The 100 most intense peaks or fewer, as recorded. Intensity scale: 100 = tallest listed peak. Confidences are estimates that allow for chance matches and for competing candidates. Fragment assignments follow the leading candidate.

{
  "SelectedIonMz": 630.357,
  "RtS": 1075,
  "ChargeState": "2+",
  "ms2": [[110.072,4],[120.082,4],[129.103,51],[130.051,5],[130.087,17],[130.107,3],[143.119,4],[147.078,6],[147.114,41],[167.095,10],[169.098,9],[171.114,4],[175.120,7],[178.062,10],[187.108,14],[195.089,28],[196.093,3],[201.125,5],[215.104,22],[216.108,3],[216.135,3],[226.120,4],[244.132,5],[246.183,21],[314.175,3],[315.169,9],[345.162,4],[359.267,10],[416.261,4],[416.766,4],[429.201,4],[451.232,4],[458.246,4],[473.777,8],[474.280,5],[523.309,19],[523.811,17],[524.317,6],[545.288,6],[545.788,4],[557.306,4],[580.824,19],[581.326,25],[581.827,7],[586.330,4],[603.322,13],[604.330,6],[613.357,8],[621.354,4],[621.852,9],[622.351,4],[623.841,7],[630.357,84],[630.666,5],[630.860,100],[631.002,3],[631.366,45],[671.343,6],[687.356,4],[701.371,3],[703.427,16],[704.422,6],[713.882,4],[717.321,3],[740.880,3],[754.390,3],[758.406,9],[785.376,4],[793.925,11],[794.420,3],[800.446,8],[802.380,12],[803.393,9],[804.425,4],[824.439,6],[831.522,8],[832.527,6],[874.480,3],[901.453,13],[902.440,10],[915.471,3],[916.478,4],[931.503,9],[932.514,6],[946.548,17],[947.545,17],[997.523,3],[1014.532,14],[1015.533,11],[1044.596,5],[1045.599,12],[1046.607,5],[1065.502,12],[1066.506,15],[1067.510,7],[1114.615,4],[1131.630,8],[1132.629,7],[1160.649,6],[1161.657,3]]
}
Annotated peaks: y(1)-H2O (129.103) | y(1)-NH3 (130.087) | y(1)-H2O iso1 (130.107) | y(1) (147.114) | a(2) (187.108) | b(2) (215.104) | b(2) iso1 (216.108) | DK-CO internal (216.135) | DK internal (244.132) | y(2) (246.183) | b(3) (314.175) | NMV internal (345.162) | y(3) (359.267) | y(7)^2+ (416.261) | y(7)^2+ iso1 (416.766) | b(4) (429.201) | b(8)^2+ (451.232) | NMVL internal (458.246) | y(8)^2+ (473.777) | y(8)^2+ iso1 (474.280) | y(9)^2+ (523.309) | y(9)^2+ iso1 (523.811) | y(9)^2+ iso2 (524.317) | b(10)^2+ (557.306) | y(10)^2+ (580.824) | y(10)^2+ iso1 (581.326) | y(10)^2+ iso2 (581.827) | parent-H2O^2+ (621.354) | parent-NH3^2+ (621.852) | parent-NH3^2+ iso1 (622.351) | parent^2+ (630.357) | parent^2+ iso1 (630.860) | parent^2+ iso2 (631.366) | b(6) (671.343) | y(6) (703.427) | b(7) (802.380) | y(7) (831.522) | y(7) iso1 (832.527) | b(8) (901.453) | y(8) (946.548) | y(8) iso1 (947.545) | b(9)-NH3 (997.523) | b(9) (1014.532) | b(9) iso1 (1015.533) | y(9) (1045.599) | y(9) iso1 (1046.607) | y(10) (1160.649) | y(10) iso1 (1161.657)
Possible peptides:
1. VDVDKNMVLVK 0.99
PTMs: none
Calculated monoisotopic mass: 1258.6955 Da
Share of listed intensity explained: 68%
Bond coverage: 10 of 10
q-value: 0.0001
Protein's organism: Acididesulfobacillus acetoxydans

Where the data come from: Biological source: Acididesulfobacillus acetoxydans. The sample: strain: DSM 29876; material: cells; medium: anoxic basal medium with glycerol and yeast extract; time: mid-exponential phase; treatment: sulfate as electron acceptor (20 mM sulfate). Proteins were subjected to digestion with trypsin. Instrument: Orbitrap Exploris 480 (fragmentation by HCD).